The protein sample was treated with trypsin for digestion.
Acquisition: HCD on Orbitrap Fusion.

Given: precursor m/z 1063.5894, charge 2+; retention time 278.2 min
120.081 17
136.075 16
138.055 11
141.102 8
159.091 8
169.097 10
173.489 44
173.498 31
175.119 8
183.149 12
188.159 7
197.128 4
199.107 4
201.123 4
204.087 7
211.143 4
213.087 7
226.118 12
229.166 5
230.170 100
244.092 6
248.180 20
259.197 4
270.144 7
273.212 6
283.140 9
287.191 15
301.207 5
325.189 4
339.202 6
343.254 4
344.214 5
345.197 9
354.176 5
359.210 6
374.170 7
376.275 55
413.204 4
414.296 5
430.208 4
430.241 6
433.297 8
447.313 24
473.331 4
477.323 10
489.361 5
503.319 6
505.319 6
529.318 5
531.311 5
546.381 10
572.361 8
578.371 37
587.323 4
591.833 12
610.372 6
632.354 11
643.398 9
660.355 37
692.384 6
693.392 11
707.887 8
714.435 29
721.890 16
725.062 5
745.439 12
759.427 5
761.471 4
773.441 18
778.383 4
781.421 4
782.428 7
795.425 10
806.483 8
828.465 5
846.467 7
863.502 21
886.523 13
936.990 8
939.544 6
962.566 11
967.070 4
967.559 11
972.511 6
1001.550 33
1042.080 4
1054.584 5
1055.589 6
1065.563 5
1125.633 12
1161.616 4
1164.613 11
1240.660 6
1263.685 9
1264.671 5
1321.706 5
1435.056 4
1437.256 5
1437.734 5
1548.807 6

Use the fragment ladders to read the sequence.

The neutral mass of the precursor (m/z 1063.5894, 2+) is 2125.164 Da.

y series, read from the C-terminus, beginning at water plus a proton (19.018):
y1 376.275: +357.257 = K(+229.16)
y2 477.323: +101.048 = T
y3 578.371: +101.048 = T
y4 693.392: +115.021 = D
y5 806.483: +113.091 = L/I
y6 863.502: +57.019 = G
y7 962.566: +99.064 = V
y8 1125.633: +163.067 = Y
y9 1240.660: +115.027 = D
Final y -> MH+: 885.51 = a gap that this step does not resolve

Series: b; read from: N-terminus; start: a proton (1.007):
b1 287.191: +286.184 = G with the terminal +229.16
b3 531.311: +244.120 = possibly F + P, or L/I + M (order not shown)
b4 660.355: +129.044 = E
b5 773.441: +113.086 = L/I
b6 886.523: +113.082 = L/I
b7 1001.550: +115.027 = D
b8 1164.613: +163.063 = Y
b9 1263.685: +99.072 = V
b 1548.807: +285.122 = a gap that this step does not resolve
Subtracting water and the last b ion from MH+: 559.35 = a gap that this step does not resolve

That gives [TMT6plex]-G<gap 244.120>ELLDYVGLDTTK[TMT6plex]; these steps do not settle the rest. I and L are not distinguished.

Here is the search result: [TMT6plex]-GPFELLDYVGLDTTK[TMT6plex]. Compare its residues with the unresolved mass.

Gap 244.120 -> PF (244.121)
Total: 2125.171 Da calculated, 2125.164 Da from the precursor.

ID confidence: very high, 99%
Explained peaks: y1 = 376.275, y2 = 477.323, y3 = 578.371, y4 = 693.392, y5 = 806.483, y6 = 863.502, y7 = 962.566, y8 = 1125.633, y9 = 1240.660, b1 = 287.191, b3 = 531.311, b4 = 660.355, b5 = 773.441, b6 = 886.523, b7 = 1001.550, b8 = 1164.613, b9 = 1263.685, b12 = 1548.807, a1 = 259.197, a3 = 503.319, a5 = 745.439, precursor-18(2+) = 1054.584, int(PFE) = 374.170, Imm-F = 120.081, Imm-Y = 136.075, tag ion = 230.170